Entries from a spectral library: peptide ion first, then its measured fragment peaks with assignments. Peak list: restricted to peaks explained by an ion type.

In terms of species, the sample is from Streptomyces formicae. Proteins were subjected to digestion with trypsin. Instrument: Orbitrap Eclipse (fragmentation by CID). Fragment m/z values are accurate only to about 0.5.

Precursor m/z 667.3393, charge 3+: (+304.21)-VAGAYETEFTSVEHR
441.17	43	y3
489.72	54	b7-H2O++
498.86	29	b7++
540.31	30	y4
553.23	31	y9++
554.27	75	b8-H2O++
603.38	100	b4
604.34	38	b4 iso1
627.31	79	y5
628.30	33	y5 iso1
687.81	30	b10++
728.38	70	y6
766.52	59	b5
767.44	27	b5 iso1
771.43	69	b12-H2O++
875.47	59	y7
895.42	48	b6
1105.50	26	y9
1125.50	29	b8
How sure: 0.99

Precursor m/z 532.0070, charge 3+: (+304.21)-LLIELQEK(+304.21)
354.69	21	y3++
387.23	16	b4++
411.18	14	y4++
418.29	10	b1
444.27	67	b5++
451.29	100	y1
452.31	30	y1 iso1
508.27	26	b6++
514.27	8	b2-NH3
572.31	43	b7++
580.34	88	y2
581.29	27	y2 iso1
644.46	15	b3
708.30	14	y3
773.54	52	b4
886.52	16	b5
How sure: 0.99